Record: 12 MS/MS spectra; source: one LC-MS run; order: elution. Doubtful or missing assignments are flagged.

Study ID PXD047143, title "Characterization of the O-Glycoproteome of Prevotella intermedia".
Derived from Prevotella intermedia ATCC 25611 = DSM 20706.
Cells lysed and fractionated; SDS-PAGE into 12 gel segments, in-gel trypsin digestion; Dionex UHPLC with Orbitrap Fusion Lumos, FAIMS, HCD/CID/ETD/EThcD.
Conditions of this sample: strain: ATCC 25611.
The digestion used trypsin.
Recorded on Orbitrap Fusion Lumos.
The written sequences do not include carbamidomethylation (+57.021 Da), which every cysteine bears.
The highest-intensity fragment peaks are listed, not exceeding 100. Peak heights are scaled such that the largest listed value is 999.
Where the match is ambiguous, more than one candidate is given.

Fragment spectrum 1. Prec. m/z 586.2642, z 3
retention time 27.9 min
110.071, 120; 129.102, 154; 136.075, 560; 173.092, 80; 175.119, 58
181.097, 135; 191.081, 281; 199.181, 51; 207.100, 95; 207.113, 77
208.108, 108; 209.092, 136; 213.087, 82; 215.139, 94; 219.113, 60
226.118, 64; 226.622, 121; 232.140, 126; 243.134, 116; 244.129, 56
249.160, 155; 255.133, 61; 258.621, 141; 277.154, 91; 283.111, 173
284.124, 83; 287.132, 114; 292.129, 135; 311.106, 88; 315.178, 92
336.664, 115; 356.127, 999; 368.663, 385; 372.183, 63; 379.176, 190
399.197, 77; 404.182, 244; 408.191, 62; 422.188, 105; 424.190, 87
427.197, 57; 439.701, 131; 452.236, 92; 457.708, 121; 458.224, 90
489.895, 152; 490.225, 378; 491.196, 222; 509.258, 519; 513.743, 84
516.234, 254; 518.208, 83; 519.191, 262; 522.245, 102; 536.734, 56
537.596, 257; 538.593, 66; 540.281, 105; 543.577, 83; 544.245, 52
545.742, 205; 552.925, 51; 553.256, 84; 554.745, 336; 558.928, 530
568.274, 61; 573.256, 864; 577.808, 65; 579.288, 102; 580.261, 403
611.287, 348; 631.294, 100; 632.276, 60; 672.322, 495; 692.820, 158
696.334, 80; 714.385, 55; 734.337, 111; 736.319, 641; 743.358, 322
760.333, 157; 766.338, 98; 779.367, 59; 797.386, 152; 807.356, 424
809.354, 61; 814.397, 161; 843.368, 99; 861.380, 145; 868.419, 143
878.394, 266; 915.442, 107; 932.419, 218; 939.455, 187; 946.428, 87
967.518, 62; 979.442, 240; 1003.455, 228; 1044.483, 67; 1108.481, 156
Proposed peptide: QPM(+15.99)YLETAAYGHM(+15.99)GR (secure, 99%)
Marked peaks: b3-NH3 (356.127), y5 (573.256), y6 (736.319), imm(Y) (136.075), y5-CH4SO (509.258), y6-CH4SO (672.322), y7 (807.356), prec-H2O+++ (580.261), y6++ (368.663), y9++ (490.225), y11++ (611.287), y10++ (554.745), y7-CH4SO (743.358), y8 (878.394), b4-NH3 (519.191), y4 (516.234), y7++ (404.182), y9 (979.442), b9-H2O (1003.455), b8-H2O (932.419), y10-H2O++ (545.742), y3 (379.176), int M(+15.99)Y-CO (283.111), y8-CH4SO (814.397), y12++ (692.820), b6-H2O (760.333), y10 (1108.481), int YL-CO (249.160), b7-H2O (861.380), y4++ (258.621), b2-NH3 (209.092), int AYG (292.129), y8++ (439.701), y2 (232.140), y4-CH4SO++ (226.622), imm(H) (110.071), int LE (243.134), y6-CH4SO++ (336.664), y5++ (287.132), y13-CH4SO++ (734.337), b2-H2O (208.108), y9-CH4SO (915.442), y11-CH4SO++ (579.288), b5-H2O (631.294), y13++ (766.338), int LE-CO (215.139), y4-CH4SO (452.236), y3-CH4SO (315.178), int YL (277.154), y9-CH4SO++ (458.224), int M(+15.99)Y (311.106), int M(+15.99)YL (424.190), b4-H2O (518.208), y14+++ (543.577), int TA (173.092), y10-CH4SO (1044.483), b2 (226.118), y7-CH4SO++ (372.183), y5-CH4SO++ (255.133), b5-NH3 (632.276), y1 (175.119), int TAA (244.129)

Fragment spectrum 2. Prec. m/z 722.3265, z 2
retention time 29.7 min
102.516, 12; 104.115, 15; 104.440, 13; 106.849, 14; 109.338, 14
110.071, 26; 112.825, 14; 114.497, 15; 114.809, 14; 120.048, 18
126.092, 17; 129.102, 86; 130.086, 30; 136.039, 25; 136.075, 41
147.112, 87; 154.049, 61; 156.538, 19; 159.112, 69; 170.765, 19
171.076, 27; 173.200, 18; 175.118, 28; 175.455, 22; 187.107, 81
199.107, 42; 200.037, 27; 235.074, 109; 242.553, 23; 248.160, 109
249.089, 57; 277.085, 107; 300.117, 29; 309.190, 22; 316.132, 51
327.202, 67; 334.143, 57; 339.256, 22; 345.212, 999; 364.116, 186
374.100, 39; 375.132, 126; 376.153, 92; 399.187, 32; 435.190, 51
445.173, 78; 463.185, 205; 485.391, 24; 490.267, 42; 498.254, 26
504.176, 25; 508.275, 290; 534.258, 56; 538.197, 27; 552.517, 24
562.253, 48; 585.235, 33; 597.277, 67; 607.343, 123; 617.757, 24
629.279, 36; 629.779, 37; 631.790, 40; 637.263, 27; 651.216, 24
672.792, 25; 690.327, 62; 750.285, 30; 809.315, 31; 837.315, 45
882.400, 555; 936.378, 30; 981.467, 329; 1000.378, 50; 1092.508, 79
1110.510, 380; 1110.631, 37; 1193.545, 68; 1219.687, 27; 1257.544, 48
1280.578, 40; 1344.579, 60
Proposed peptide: VSM(+15.99)EVCDVYPTK (secure, 99%)
Marked peaks: y3 (345.212), y7 (882.400), y9 (1110.510), y8 (981.467), y4 (508.275), b4 (463.185), int SM(+15.99)E (364.116), int VCD (375.132), y5 (607.343), int SM(+15.99) (235.074), y2 (248.160), int M(+15.99)E (277.085), int M(+15.99)EV (376.153), y1 (147.112), y1-H2O (129.102), b2 (187.107), y9-H2O (1092.508), b4-H2O (445.173), a2 (159.112), y10-CH4SO (1193.545), y3-H2O (327.202), y10-CH4SO++ (597.277), prec-CH4SO++ (690.327), y11 (1344.579), int M(+15.99)E-CO (249.089), b3 (334.143), a5 (534.258), b3-H2O (316.132), a4 (435.190), y10 (1257.544), b5 (562.253), b7 (837.315), int PT (199.107), y4-H2O (490.267), imm(Y) (136.075), y11-CH4SO (1280.578), y10++ isotope (629.779), y10++ (629.279), b4-CH4SO (399.187), a7 (809.315), y1-NH3 (130.086), b8 (936.378), int CDVY (538.197), b5-CH4SO (498.254), int EVCD (504.176), y11++ (672.792)

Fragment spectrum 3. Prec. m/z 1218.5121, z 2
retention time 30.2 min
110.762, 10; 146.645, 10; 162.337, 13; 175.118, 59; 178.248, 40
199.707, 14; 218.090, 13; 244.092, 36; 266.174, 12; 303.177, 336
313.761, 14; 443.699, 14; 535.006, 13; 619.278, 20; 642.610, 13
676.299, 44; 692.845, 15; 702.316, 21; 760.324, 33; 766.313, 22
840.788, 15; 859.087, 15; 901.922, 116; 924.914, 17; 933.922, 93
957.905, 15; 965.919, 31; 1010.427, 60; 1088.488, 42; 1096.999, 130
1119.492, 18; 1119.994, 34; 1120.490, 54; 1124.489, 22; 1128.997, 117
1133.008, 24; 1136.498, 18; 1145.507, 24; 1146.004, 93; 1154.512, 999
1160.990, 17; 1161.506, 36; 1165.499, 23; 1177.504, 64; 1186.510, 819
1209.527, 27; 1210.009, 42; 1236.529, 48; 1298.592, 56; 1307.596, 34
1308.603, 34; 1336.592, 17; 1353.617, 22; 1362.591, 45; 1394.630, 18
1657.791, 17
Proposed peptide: DQFDQYGRPEVSM(+15.99)TM(+15.99)NSDGAR (probable, 90%)
Marked peaks: prec-CH4SO++ (1186.510), y3 (303.177), y20-CH4SO++ (1128.997), y17-CH4SO++ (933.922), b8 (1010.427), y1 (175.118), b10 (1236.529), y13-CH4SO (1362.591), b2 (244.092), y17++ (965.919), y7 (766.313), y7-CH4SO (702.316), y6 (619.278), y11-CH4SO (1136.498), y20++ (1160.990)

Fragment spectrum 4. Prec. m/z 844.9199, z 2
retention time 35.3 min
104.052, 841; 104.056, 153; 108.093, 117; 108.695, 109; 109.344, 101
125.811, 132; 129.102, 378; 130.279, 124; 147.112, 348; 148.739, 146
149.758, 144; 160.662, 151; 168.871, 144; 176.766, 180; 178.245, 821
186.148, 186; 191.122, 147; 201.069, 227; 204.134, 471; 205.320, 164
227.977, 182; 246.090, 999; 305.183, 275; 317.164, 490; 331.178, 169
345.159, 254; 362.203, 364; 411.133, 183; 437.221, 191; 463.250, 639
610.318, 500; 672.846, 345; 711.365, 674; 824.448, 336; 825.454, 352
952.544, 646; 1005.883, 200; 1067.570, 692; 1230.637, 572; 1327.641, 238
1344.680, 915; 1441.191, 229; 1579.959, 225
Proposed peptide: GGMVNYDKLTFTGTGK (secure, 99%)
Marked peaks: b3 (246.090), y12 (1344.680), imm(M) (104.052), y10 (1067.570), y7 (711.365), y9 (952.544), y5 (463.250), y11 (1230.637), y6 (610.318), a4 (317.164), y2 (204.134), y1-H2O (129.102), y4 (362.203), y8 isotope (825.454), y1 (147.112), y12++ (672.846), y8 (824.448), y3 (305.183), b4 (345.159), b12 (1327.641)

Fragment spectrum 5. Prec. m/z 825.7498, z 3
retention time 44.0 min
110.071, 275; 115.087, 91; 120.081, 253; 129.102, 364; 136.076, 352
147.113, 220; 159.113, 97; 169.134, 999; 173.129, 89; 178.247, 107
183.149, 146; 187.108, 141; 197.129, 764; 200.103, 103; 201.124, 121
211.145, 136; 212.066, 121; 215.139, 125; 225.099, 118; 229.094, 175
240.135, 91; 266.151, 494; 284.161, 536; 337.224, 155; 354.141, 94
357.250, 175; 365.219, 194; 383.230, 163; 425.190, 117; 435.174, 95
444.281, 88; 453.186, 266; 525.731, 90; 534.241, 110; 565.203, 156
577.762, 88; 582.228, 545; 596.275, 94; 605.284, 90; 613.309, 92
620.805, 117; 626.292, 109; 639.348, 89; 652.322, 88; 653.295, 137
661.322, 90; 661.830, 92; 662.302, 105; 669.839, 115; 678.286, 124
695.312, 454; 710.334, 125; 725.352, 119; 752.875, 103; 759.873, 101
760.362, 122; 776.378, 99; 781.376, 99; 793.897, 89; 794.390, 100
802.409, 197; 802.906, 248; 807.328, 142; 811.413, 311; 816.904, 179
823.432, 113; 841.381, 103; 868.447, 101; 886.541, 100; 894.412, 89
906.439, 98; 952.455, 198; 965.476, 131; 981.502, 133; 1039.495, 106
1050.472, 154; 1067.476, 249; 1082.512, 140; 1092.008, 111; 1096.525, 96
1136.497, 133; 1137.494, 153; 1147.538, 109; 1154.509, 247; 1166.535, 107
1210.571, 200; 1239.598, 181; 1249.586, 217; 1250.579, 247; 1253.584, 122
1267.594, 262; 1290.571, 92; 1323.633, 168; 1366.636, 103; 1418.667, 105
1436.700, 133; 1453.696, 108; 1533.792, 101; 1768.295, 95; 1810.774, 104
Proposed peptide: QAIEDALNSPLLNDNDIYNSKK (probable, 90%)
Marked peaks: y1-H2O (129.102), imm(Y) (136.076), y14-NH3++ isotope (802.906), y1 (147.113), y10 (1210.571), y14-NH3++ (802.409), y8 (981.502), b2 (200.103), y13 (1533.792), y9 (1096.525), y5 (639.348)

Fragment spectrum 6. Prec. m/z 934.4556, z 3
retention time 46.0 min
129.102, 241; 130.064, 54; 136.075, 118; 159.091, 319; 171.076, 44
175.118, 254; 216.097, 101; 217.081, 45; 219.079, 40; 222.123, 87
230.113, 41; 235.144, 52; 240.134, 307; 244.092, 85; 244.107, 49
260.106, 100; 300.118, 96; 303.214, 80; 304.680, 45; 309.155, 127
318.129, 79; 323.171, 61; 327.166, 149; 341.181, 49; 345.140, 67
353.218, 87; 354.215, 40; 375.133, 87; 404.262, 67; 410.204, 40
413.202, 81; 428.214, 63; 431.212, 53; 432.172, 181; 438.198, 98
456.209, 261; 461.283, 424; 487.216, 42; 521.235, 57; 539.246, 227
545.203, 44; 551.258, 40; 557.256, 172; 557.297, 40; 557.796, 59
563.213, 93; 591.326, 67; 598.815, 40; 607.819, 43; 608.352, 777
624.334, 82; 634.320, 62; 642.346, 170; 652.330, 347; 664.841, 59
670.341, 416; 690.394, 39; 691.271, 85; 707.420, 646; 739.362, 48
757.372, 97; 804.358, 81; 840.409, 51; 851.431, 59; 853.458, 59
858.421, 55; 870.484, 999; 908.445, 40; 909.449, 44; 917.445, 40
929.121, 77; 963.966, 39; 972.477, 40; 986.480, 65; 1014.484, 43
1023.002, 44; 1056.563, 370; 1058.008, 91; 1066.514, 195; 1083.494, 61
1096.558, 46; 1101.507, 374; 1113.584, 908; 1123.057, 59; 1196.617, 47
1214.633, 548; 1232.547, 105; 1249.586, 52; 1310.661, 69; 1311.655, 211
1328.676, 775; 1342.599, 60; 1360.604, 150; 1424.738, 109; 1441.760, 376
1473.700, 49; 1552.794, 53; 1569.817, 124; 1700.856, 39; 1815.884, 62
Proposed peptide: (-17.03)-QKSETISTQDMQLNTGWYVFGTKR (secure, 99%)
Marked peaks: y7 (870.484), y9 (1113.584), y5 (608.352), y11 (1328.676), y6 (707.420), y10 (1214.633), y4 (461.283), b6 (670.341), y12 (1441.760), b10 (1101.507), y8 (1056.563), b6-H2O (652.330), imm(W) (159.091), b2 (240.134), b4 (456.209), y1 (175.118), b5-H2O (539.246), y11-NH3 (1311.655), y18++ (1066.514), int STQD (432.172), b5 (557.256), a6 (642.346), b12 (1360.604), b3 (327.166), b3-H2O (309.155), y13 (1569.817), imm(Y) (136.075), y12-NH3 (1424.738), b11 (1232.547), int NT (216.097), int MQ (260.106), b4-H2O (438.198), b7 (757.372), int SET-H2O (300.118), y18-NH3++ (1058.008), b2-H2O (222.123), int QDM (375.133), int QD (244.092), y2 (303.214), int SET (318.129), y11-H2O (1310.661), y3 (404.262), y5-NH3 (591.326), int TQD (345.140), b9 (986.480), a4 (428.214), y15 (1815.884), b10-H2O (1083.494), b12-H2O (1342.599), y19++ (1123.057), y11++ (664.841), y7-NH3 (853.458), b8 (858.421), y13-NH3 (1552.794), int SETI (431.212), b8-H2O (840.409), int GW (244.107), b13 (1473.700), b7-H2O (739.362), y10-H2O (1196.617), y9-NH3 (1096.558), int SE (217.081), y5++ (304.680), y17++ (1023.002), y10++ (607.819), y17-NH3++ (1014.484), int TQ (230.113), b10++ (551.258), y9++ (557.297), y6++ (354.215), y16++ (972.477), y10-H2O++ (598.815), y15++ (908.445), y16-NH3++ (963.966), y6-NH3 (690.394), y14 (1700.856)

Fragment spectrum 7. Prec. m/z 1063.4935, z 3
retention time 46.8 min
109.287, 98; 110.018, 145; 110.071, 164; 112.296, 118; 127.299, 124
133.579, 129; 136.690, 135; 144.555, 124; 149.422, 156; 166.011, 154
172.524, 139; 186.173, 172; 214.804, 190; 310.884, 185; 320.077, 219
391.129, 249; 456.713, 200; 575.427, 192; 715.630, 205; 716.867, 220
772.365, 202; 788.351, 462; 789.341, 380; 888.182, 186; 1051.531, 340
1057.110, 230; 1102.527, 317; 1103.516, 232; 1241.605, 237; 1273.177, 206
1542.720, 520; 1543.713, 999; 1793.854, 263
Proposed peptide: M(+15.99)DQSMVTDYPLVHIPEVDWKPENGESR (uncertain, 50%); alternatively MDQSM(+15.99)VTDYPLVHIPEVDWKPENGESR (outside chance, 10%); alternatively other (uncertain, 40%)
Localization is not certain.
Marked peaks under the best match: y13 (1542.720), y7 (788.351), y18++ (1051.531), y9 (1102.527), b3 (391.129), imm(H) (110.071)

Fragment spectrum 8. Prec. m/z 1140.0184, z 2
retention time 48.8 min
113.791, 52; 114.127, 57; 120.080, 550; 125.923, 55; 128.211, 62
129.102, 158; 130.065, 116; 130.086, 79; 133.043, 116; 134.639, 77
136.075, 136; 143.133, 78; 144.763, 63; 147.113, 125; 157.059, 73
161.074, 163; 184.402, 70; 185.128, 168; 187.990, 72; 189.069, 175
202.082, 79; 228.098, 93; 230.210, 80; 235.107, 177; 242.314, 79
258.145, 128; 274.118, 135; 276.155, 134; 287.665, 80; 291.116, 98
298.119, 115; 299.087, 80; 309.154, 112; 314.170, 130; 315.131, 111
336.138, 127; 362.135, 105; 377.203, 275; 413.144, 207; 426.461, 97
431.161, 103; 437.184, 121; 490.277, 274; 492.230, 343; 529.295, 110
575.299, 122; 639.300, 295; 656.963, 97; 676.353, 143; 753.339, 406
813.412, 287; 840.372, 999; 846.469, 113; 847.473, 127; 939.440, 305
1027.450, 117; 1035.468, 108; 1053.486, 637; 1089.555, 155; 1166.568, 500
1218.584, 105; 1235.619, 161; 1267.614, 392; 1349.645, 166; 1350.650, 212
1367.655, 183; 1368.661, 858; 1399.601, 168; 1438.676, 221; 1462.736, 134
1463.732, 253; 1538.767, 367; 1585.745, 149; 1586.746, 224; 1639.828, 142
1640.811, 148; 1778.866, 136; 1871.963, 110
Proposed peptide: GMFSGCTGLTTLNVSNFDTEK (secure, 99%)
Marked peaks: y7 (840.372), y12 (1368.661), y9 (1053.486), imm(F) (120.080), y10 (1166.568), y6 (753.339), y11 (1267.614), y14 (1538.767), y4 (492.230), y8 (939.440), y5 (639.300), y3 (377.203), y13-H2O (1463.732), y12-H2O (1350.650), int FS (235.107), b2 (189.069), a2 (161.074), y1-H2O (129.102), y15 (1639.828), y2 (276.155), y2-H2O (258.145), b3 (336.138), y1 (147.113), imm(C(cam)) (133.043), y9-H2O (1035.468), y1-NH3 (130.086), int SN (202.082)
Likely interfering peptide: EWDYTFADYYIHTGELEK (2+, m/z 1140.51): y5 (575.299), y6 (676.353), y7 (813.412), y9 (1089.555), y11 (1367.655), y12 (1438.676), y13 (1585.745)

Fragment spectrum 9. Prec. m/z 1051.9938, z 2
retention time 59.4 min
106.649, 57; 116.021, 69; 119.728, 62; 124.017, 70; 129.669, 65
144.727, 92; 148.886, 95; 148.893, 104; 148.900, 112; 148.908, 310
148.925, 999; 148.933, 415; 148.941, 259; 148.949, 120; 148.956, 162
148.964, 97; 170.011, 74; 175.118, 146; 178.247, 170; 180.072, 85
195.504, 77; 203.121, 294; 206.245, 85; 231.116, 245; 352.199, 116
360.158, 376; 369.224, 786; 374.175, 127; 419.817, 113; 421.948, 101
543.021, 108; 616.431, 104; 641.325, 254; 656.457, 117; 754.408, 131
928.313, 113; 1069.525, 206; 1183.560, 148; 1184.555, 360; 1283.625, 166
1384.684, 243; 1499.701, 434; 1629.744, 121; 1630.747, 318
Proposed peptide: VMELM(+15.99)NTVDEWIQEPPR (probable, 85%); alternatively other (outside chance, 15%)
Marked peaks: y3 (369.224), b3 (360.158), y13 (1630.747), a2 (203.121), b2 (231.116), y1 (175.118), int MEL (374.175), y3-NH3 (352.199)

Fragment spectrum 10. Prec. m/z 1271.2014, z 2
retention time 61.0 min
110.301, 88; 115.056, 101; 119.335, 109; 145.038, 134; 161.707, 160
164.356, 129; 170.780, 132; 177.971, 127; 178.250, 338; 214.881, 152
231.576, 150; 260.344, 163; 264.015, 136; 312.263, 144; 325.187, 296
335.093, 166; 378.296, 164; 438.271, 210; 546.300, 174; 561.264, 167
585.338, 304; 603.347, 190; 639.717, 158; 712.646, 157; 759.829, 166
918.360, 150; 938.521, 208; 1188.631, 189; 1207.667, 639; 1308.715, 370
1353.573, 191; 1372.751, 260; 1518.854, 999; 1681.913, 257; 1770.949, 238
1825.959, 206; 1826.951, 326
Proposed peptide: AGLTLFLGSYPITPATDILHELAK (probable, 90%)
Marked peaks: y14 (1518.854), y11 (1207.667), y12 (1308.715), y17 isotope (1826.951), b6-H2O (585.338), b4-H2O (325.187), y15 (1681.913), b5-H2O (438.271), y8 (938.521), y17 (1825.959), b6 (603.347)

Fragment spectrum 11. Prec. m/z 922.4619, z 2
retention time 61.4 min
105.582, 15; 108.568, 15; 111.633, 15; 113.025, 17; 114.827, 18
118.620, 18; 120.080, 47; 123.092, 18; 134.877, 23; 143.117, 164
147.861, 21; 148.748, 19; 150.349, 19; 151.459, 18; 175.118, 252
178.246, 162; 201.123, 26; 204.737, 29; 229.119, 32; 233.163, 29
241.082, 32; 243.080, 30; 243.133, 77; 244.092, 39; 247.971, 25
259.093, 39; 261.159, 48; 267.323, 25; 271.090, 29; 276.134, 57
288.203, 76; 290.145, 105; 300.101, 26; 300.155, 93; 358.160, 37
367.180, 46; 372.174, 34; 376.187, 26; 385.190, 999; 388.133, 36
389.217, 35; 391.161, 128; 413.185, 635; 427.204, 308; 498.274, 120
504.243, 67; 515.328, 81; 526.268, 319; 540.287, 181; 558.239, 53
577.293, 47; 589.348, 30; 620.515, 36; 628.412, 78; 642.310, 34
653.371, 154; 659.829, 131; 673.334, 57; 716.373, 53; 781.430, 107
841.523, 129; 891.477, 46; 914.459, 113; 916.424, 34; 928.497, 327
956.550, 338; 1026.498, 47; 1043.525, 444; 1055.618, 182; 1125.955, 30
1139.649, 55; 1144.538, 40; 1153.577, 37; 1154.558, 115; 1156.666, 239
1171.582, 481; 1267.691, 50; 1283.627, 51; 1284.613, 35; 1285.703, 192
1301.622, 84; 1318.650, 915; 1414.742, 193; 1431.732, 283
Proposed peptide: (-17.03)-QMGIIFQDFQLLHDR (secure, 99%)
Marked peaks: a4 (385.190), y10 (1318.650), b4 (413.185), y9 (1171.582), y8 (1043.525), y7 (928.497), b5 (526.268), y3 (427.204), y11 (1431.732), y1 (175.118), y4 (540.287), y5 (653.371), y10++ (659.829), int FQD (391.161), a5 (498.274), y9-NH3 (1154.558), y6 (781.430), y2 (290.145), y10-NH3 (1301.622), int IFQD (504.243), int FQ (276.134), b6 (673.334), y11++ (716.373), int IF (261.159), y8-NH3 (1026.498), y9-H2O++ (577.293), imm(F) (120.080), int QD (244.092), y9-H2O (1153.577), int IFQ (389.217), b8 (916.424), b2 (243.080), int IF-CO (233.163), b3 (300.101)
Likely interfering peptide: ADLEEETVDNVLNILR (2+, m/z 921.97): y2 (288.203), b3 (300.155), y4 (515.328), b5 (558.239), y5 (628.412), y7 (841.523), y8 (956.550), y9 (1055.618), y10 (1156.666), y11 (1285.703), y12 (1414.742)

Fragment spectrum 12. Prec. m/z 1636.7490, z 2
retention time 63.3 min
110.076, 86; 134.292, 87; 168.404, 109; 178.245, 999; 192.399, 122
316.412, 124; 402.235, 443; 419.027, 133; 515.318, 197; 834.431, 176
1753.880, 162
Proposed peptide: SETAMAPEASPSM(+15.99)DVGALGDIASSFGFDLPTGK (outside chance, 35%); alternatively SETAM(+15.99)APEASPSMDVGALGDIASSFGFDLPTGK (outside chance, 25%); alternatively other (uncertain, 40%)
Localization is not certain.
Marked peaks under the best match: y4 (402.235), y5 (515.318), y8 (834.431)